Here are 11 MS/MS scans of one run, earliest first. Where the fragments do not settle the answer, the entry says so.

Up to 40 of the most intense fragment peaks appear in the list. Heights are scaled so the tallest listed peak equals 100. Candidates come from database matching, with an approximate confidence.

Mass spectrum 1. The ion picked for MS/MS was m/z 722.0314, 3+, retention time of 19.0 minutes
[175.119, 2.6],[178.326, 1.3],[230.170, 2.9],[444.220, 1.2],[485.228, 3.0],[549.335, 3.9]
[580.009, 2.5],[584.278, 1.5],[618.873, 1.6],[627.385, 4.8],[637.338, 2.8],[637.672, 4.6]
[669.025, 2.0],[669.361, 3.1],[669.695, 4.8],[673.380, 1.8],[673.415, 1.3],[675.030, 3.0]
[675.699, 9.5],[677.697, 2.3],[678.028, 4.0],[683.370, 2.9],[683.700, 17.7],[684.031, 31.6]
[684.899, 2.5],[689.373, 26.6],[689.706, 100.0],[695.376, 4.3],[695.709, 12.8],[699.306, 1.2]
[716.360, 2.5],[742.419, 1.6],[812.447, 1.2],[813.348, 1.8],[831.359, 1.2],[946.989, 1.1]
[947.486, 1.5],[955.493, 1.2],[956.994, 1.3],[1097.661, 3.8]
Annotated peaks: 175.119 y1, 230.170 intact tag, 444.220 b4, 485.228 b9-H3PO4++, 549.335 y9++, 584.278 b6-H3PO4, 618.873 y10-NH3++, 627.385 y10++, 684.899 y11++, 689.373 prec-H3PO4+++, 716.360 prec-NH3+++, 813.348 b8-H3PO4, 1097.661 y9
Ranked matches:
1) [Acetyl]-SGTRAS[Phospho]NDRPPGTGGVK[TMT6plex]R (medium)
2) [Acetyl]-S[Phospho]GTRASNDRPPGTGGVK[TMT6plex]R (very low)
The site of the modification is ambiguous.

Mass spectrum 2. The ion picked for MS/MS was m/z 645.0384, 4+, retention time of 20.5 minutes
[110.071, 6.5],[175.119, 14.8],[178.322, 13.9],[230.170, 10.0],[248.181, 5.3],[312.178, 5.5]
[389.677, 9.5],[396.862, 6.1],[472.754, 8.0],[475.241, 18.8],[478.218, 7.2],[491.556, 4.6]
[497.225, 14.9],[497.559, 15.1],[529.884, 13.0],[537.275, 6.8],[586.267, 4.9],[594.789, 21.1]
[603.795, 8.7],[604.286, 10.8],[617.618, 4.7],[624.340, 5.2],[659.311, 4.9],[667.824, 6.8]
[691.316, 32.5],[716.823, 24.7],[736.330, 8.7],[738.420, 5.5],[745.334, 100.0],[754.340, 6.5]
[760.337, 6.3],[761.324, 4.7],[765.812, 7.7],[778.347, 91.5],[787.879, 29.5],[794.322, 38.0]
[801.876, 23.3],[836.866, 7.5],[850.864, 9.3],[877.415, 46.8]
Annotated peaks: 110.071 immonium H, 175.119 y1, 230.170 intact tag, 312.178 y2, 389.677 y6++, 472.754 b6-H3PO4++, 475.241 y3, 529.884 b11+++, 537.275 b7-H3PO4++, 586.267 b7++, 594.789 b8-H3PO4++, 604.286 y4, 659.311 b9-H3PO4++, 691.316 y5, 716.823 b10-H3PO4++, 738.420 b4, 745.334 b11-H3PO4++, 760.337 y6-H2O, 761.324 y6-NH3, 765.812 b10++, 778.347 y6, 794.322 b11++, 801.876 b12-H3PO4++, 836.866 y14++, 850.864 b12++, 877.415 y7
Ranked matches:
1) [TMT6plex]-QRSHS[Phospho]HEDEDGIVSSEYHR (fairly high)

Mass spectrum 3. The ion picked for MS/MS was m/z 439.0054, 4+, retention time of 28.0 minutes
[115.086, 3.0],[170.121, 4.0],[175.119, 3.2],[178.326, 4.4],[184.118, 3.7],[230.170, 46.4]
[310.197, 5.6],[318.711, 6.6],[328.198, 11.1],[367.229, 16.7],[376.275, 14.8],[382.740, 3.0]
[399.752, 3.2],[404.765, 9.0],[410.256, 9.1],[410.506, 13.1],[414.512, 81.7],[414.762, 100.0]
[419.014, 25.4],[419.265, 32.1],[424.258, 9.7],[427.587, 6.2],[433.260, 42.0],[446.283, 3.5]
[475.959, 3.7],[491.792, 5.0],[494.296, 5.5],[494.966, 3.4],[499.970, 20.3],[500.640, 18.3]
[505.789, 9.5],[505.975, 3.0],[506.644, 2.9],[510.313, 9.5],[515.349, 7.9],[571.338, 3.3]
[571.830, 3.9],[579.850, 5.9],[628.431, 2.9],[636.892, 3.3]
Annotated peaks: 184.118 b1++, 230.170 intact tag, 310.197 b3-NH3++, 318.711 b3++, 367.229 b1, 376.275 y1, 382.740 b4++, 404.765 y4++, 414.512 prec-H3PO4++++, 414.762 prec-H3PO4++++ isotope, 424.258 b5-H3PO4++, 446.283 y5-H3PO4++, 505.789 b6-H3PO4++, 510.313 y6-H3PO4++, 515.349 y2-NH3, 628.431 y3-NH3
Ranked matches:
1) [TMT6plex]-HLRQT[Phospho]YIRK[TMT6plex] (high)

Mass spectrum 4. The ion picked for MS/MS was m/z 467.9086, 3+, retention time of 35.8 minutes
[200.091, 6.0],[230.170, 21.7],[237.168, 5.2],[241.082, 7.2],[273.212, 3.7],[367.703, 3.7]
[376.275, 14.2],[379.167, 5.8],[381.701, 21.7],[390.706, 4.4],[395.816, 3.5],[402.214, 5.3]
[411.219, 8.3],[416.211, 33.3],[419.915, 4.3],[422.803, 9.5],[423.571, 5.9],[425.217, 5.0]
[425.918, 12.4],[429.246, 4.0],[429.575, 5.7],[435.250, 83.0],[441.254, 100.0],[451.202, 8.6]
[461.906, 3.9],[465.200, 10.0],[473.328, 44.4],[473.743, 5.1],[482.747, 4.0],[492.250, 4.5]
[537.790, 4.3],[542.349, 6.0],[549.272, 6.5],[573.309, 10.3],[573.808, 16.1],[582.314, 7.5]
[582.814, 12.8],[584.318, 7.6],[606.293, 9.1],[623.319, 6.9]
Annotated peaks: 230.170 intact tag, 237.168 y2++, 376.275 y1, 379.167 b1, 381.701 b5++, 416.211 b6-H3PO4++, 435.250 prec-H3PO4+++, 461.906 prec-H2O+++, 465.200 b6++, 473.328 y2, 492.250 b2, 542.349 y3-H3PO4, 549.272 b3, 606.293 b4
Ranked matches:
1) [TMT6plex]-C[Methylthio]LGGRS[Phospho]PK[TMT6plex] (high)

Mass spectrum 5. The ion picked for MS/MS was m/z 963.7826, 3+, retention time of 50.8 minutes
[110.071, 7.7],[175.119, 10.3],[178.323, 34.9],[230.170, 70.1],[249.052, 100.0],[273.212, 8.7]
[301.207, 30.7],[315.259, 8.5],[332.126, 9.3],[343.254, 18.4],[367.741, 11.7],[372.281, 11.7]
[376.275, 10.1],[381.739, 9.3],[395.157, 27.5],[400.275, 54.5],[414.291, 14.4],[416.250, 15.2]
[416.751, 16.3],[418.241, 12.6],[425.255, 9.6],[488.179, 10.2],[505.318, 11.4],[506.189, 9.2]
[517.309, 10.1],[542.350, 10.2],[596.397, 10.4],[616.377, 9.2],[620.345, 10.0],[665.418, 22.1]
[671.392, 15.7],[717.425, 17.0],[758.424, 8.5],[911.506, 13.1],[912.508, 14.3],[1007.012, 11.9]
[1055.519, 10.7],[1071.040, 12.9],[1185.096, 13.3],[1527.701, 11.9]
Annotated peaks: 110.071 immonium H, 175.119 y1, 230.170 intact tag, 273.212 a1, 301.207 b1, 372.281 a2, 400.275 b2, 418.241 y4, 517.309 y5, 596.397 b4, 616.377 y6, 665.418 b5-H3PO4, 717.425 y7, 911.506 y9, 912.508 y9 isotope
Ranked matches:
1) [TMT6plex]-AVPVS[Phospho]PSAVEEDEDEDGHTVVATAR (fairly high)

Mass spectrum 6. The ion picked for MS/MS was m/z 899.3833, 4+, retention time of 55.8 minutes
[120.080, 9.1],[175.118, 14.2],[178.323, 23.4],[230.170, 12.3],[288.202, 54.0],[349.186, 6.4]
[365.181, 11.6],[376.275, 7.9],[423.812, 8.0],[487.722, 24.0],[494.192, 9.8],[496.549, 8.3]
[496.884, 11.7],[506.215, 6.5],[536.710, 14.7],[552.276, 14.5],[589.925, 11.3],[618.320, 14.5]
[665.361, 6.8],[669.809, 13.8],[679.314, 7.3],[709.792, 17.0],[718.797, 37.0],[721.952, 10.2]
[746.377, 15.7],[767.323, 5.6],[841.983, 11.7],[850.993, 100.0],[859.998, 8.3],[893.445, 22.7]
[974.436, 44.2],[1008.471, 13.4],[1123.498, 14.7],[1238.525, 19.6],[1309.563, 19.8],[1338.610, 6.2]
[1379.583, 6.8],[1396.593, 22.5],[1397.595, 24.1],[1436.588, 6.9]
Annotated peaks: 120.080 immonium F, 175.118 y1, 230.170 intact tag, 288.202 y2, 365.181 y6-NH3++, 487.722 b7-H3PO4++, 494.192 b2, 536.710 b7++, 552.276 int PPATAN, 618.320 y5, 718.797 b11-H3PO4++, 746.377 y6, 767.323 b12-H3PO4++, 893.445 y7, 974.436 b7-H3PO4, 1008.471 y8, 1123.498 y9, 1238.525 y10, 1309.563 y11, 1396.593 y12, 1397.595 y12 isotope, 1436.588 b11-H3PO4
Ranked matches:
1) [TMT6plex]-C[Methylthio]DGS[Phospho]PRTPPST[Phospho]PPATANLSADDDFQNTDLR (low)
2) [TMT6plex]-C[Methylthio]DGS[Phospho]PRTPPS[Phospho]TPPATANLSADDDFQNTDLR (very low)
3) [TMT6plex]-C[Methylthio]DGSPRT[Phospho]PPST[Phospho]PPATANLSADDDFQNTDLR (very low)
4) [TMT6plex]-C[Methylthio]DGSPRT[Phospho]PPS[Phospho]TPPATANLSADDDFQNTDLR (very low)
The site of the modification is ambiguous.

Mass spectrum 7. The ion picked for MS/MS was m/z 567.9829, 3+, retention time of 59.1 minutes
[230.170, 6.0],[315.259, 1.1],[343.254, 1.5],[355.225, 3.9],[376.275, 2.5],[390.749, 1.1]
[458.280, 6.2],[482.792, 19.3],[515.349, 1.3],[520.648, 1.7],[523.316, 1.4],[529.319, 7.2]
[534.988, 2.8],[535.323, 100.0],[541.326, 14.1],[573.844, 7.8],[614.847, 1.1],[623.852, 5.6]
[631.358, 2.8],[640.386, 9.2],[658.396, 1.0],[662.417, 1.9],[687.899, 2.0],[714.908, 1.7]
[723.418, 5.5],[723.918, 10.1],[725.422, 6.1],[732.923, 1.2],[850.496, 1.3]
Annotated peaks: 230.170 intact tag, 315.259 a1, 343.254 b1, 376.275 y1, 390.749 y4++, 458.280 b2, 482.792 y6++, 515.349 y2-NH3, 535.323 prec-H3PO4+++, 573.844 y8-H3PO4++, 614.847 b9-H3PO4++, 631.358 y9-H3PO4++, 640.386 b4-H3PO4, 662.417 y3-NH3, 850.496 y5-NH3
Ranked matches:
1) [TMT6plex]-IDIS[Phospho]PSTFRK[TMT6plex] (fairly high)

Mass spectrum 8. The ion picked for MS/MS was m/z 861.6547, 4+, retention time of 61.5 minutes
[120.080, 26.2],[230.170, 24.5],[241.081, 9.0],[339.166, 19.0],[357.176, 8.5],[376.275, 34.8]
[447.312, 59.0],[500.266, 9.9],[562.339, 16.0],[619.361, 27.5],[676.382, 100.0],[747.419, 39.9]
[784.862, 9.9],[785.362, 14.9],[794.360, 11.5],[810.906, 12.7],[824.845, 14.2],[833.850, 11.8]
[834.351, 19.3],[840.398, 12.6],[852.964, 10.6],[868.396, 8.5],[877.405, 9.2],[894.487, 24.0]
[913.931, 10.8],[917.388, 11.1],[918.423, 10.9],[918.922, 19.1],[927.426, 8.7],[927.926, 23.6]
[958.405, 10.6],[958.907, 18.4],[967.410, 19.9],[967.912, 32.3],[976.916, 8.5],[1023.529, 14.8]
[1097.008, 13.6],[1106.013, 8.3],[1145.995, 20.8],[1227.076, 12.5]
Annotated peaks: 120.080 immonium F, 230.170 intact tag, 357.176 int APST, 376.275 y1, 447.312 y2, 500.266 b3-H3PO4, 562.339 y3, 619.361 y4, 676.382 y5, 747.419 y6, 784.862 b12-H3PO4++, 785.362 b12-H3PO4++ isotope, 824.845 b12-H2O++, 833.850 b12++, 834.351 b12++ isotope, 894.487 y7, 927.426 b15-H3PO4++, 967.410 b15-H2O++, 967.912 b15-H2O++ isotope, 1023.529 y8, 1145.995 b19-NH3++
Ranked matches:
1) [TMT6plex]-S[Phospho]NSFSDEREFSAPSTPTGTLEFAGGDAK[TMT6plex] (low)
2) [TMT6plex]-SNS[Phospho]FSDEREFSAPSTPTGTLEFAGGDAK[TMT6plex] (very low)
3) [TMT6plex]-SNSFS[Phospho]DEREFSAPSTPTGTLEFAGGDAK[TMT6plex] (very low)
The site of the modification is ambiguous.

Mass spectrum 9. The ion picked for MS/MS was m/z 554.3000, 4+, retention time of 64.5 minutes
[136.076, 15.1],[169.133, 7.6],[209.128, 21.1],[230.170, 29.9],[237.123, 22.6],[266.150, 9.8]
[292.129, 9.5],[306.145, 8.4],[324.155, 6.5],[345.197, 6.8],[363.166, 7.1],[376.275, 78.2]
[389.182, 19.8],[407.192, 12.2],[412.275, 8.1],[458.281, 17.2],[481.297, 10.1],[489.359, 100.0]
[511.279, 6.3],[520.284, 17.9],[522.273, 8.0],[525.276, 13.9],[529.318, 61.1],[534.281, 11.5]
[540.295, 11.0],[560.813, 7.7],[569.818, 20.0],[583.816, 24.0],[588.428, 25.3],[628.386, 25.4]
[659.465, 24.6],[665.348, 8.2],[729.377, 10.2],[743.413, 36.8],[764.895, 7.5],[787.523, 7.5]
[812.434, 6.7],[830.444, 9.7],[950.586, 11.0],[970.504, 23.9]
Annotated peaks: 136.076 immonium Y, 230.170 intact tag, 292.129 int YQ, 345.197 b1, 363.166 int YQA, 376.275 y1, 458.281 b2, 489.359 y2, 529.318 b3, 588.428 y3, 628.386 b4, 659.465 y4, 743.413 b5, 787.523 y5, 812.434 b6-H2O, 830.444 b6, 950.586 y6, 970.504 b8-H3PO4
Ranked matches:
1) [TMT6plex]-DLAVDSAS[Phospho]PVYQAVIK[TMT6plex] (high)

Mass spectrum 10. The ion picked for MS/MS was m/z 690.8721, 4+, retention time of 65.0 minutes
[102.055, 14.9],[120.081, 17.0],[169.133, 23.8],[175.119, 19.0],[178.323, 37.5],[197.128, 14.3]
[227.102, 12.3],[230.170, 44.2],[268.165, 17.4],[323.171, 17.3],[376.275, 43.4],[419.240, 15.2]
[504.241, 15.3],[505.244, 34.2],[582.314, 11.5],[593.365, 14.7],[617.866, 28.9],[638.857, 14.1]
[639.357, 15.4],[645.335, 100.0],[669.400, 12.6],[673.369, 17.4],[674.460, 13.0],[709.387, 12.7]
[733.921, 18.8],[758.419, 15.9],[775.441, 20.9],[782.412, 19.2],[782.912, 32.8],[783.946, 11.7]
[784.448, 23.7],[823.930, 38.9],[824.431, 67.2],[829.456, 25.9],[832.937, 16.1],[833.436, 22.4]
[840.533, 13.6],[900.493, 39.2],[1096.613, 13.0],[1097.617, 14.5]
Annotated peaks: 102.055 immonium E, 120.081 immonium F, 169.133 int PV-CO, 175.119 y1, 197.128 int PV, 227.102 int PE, 230.170 intact tag, 268.165 int PVA, 323.171 y5++, 419.240 y3, 582.314 b6++, 638.857 b7++, 639.357 b7++ isotope, 645.335 y5, 673.369 b8-H2O++, 674.460 b2, 758.419 y6, 782.412 b10++, 782.912 b10++ isotope, 783.946 b11-H3PO4++, 823.930 b11-H2O++, 824.431 b11-H2O++ isotope, 829.456 y7, 832.937 b11++, 833.436 b11++ isotope, 840.533 b4-H3PO4, 900.493 y8, 1096.613 y10, 1097.617 y10 isotope
Ranked matches:
1) [TMT6plex]-SK[TMT6plex]PS[Phospho]PQLSAETPVAALPEFPR (high)

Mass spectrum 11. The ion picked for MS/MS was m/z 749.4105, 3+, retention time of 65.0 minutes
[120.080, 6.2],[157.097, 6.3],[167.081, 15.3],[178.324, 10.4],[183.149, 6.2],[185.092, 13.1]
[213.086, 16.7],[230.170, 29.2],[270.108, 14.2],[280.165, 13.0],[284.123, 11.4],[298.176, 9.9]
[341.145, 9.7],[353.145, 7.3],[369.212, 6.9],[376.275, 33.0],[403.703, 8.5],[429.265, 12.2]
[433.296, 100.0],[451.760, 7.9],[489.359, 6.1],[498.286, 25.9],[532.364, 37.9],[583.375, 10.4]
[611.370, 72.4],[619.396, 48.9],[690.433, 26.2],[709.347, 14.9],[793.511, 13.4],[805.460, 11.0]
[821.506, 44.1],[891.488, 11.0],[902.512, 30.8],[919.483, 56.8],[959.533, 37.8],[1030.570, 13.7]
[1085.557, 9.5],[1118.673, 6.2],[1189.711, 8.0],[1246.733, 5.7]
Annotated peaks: 157.097 int VG, 167.081 int PS-H2O, 185.092 int PS, 213.086 int PD, 230.170 intact tag, 270.108 int GPD, 280.165 int LPS-H2O, 284.123 int PDA, 298.176 int LPS, 341.145 int AGPD, 369.212 int PSLA, 376.275 y1, 429.265 b2, 433.296 y2, 451.760 y7++, 498.286 b3-H3PO4, 532.364 y3, 611.370 b4-H3PO4, 619.396 y4, 690.433 y5, 709.347 b4, 805.460 y6, 821.506 b6-H3PO4, 891.488 a6, 902.512 y7, 919.483 b6, 959.533 y8, 1030.570 y9, 1085.557 b8-H2O, 1118.673 b9-H3PO4, 1189.711 b10-H3PO4, 1246.733 b11-H3PO4
Ranked matches:
1) [TMT6plex]-AQS[Phospho]LPLPSLAGPDASVGK[TMT6plex] (high)

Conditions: organism=Mus musculus. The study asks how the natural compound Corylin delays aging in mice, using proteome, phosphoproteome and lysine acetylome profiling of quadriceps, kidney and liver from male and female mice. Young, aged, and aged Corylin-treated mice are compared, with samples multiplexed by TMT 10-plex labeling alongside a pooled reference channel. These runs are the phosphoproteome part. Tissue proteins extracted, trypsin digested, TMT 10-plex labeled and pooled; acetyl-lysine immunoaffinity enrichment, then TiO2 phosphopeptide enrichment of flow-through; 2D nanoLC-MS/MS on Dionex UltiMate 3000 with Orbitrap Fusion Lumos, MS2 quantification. Digestion enzyme: trypsin. MS/MS acquired on Orbitrap Fusion Lumos.